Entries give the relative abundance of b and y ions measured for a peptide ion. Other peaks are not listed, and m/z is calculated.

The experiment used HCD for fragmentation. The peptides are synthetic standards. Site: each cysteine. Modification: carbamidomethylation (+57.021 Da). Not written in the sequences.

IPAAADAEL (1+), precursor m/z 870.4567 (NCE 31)
211.144 45 b(2)
282.181 75 b(3)
353.218 100 b(4)
424.255 44 b(5)
539.282 87 b(6)
610.320 48 b(7)
739.362 82 b(8)
757.373 40 y(8)

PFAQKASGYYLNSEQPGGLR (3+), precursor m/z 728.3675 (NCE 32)
175.119 9 y(1)
245.128 18 b(2)
250.153 11 y(5)^2
288.203 2 y(2)
316.166 10 b(3)
345.224 2 y(3)
402.246 10 y(4)
444.224 14 b(4)
475.740 5 b(9)^2
499.299 100 y(5)
557.272 7 b(10)^2
572.319 8 b(5)
613.814 3 b(11)^2
627.357 37 y(6)
643.356 7 b(6)
670.835 3 b(12)^2
714.351 4 b(13)^2
730.388 2 b(7)
756.400 28 y(7)
787.410 5 b(8)
843.432 51 y(8)
870.439 6 y(16)^2
948.450 4 b(18)^2
950.473 22 b(9)
957.475 77 y(9)
969.987 2 y(18)^2
1043.521 2 y(19)^2
1113.536 21 b(10)
1226.620 7 b(11)
1233.622 6 y(11)
1340.663 2 b(12)
1453.707 2 y(13)
1540.739 2 y(14)
1611.776 2 y(15)

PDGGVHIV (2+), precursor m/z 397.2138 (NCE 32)
118.086 7 y(1)
213.087 28 b(2)
231.170 23 y(2)
270.108 8 b(3)
282.132 100 b(6)^2
327.130 34 b(4)
338.674 7 b(7)^2
368.229 46 y(3)
426.198 71 b(5)
524.319 2 y(5)
563.257 89 b(6)
581.341 19 y(6)
696.367 46 y(7)

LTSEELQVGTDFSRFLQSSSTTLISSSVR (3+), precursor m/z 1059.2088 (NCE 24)
175.119 4 y(1)
215.139 6 b(2)
361.219 3 y(3)
431.214 4 b(4)
448.251 8 y(4)
535.283 14 y(5)
560.256 10 b(5)
648.367 14 y(6)
673.340 10 b(6)
676.854 3 y(13)^2
761.452 8 y(7)
782.386 1 b(14)^2
801.399 13 b(7)
855.920 4 b(15)^2
862.499 8 y(8)
884.981 3 y(16)^2
900.467 19 b(8)
912.462 4 b(16)^2
928.497 4 y(17)^2
957.489 3 b(9)
963.547 9 y(9)
976.492 6 b(17)^2
1002.031 4 y(18)^2
1020.008 3 b(18)^2
1050.579 12 y(10)
1059.545 100 y(19)^2
1063.524 1 b(19)^2
1110.069 5 y(20)^2
1137.611 8 y(11)
1138.579 50 y(21)^2
1188.114 18 y(22)^2
1224.643 13 y(12)
1252.143 14 y(23)^2
1308.685 8 y(24)^2
1321.171 1 b(24)^2
1352.702 10 y(13)
1364.687 3 b(25)^2
1373.206 3 y(25)^2
1481.244 3 y(27)^2

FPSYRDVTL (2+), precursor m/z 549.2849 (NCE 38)
132.102 14 y(1)
233.150 15 y(2)
245.128 6 b(2)
383.680 2 b(6)^2
475.751 10 y(8)^2
603.346 4 y(5)
651.325 1 b(5)
766.409 20 y(6)
853.441 100 y(7)
865.420 3 b(7)
950.494 43 y(8)
966.468 1 b(8)

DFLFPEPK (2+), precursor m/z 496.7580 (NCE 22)
244.166 18 y(2)
263.103 81 b(2)
309.168 1 y(5)^2
365.710 7 y(6)^2
373.208 1 y(3)
376.187 42 b(3)
439.245 2 y(7)^2
470.261 66 y(4)
523.255 9 b(4)
617.329 86 y(5)
730.413 100 y(6)
749.350 1 b(6)

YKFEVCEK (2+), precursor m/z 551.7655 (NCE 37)
147.113 32 y(1)
268.131 2 y(4)^2
276.155 20 y(2)
292.166 28 b(2)
436.186 96 y(3)
439.234 13 b(3)
470.234 19 y(7)^2
535.254 53 y(4)
568.277 3 b(4)
664.297 34 y(5)
667.345 2 b(5)
811.365 100 y(6)
939.460 10 y(7)

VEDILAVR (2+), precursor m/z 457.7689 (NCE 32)
175.119 18 y(1)
229.118 27 b(2)
274.187 4 y(2)
344.145 21 b(3)
345.224 18 y(3)
458.309 49 y(4)
571.393 34 y(5)
686.420 100 y(6)
815.462 43 y(7)

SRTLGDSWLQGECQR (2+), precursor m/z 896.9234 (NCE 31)
175.119 11 y(1)
463.208 22 y(3)
630.321 100 b(6)
649.272 11 y(5)
777.331 11 y(6)
1163.526 78 y(9)
1330.639 11 b(12)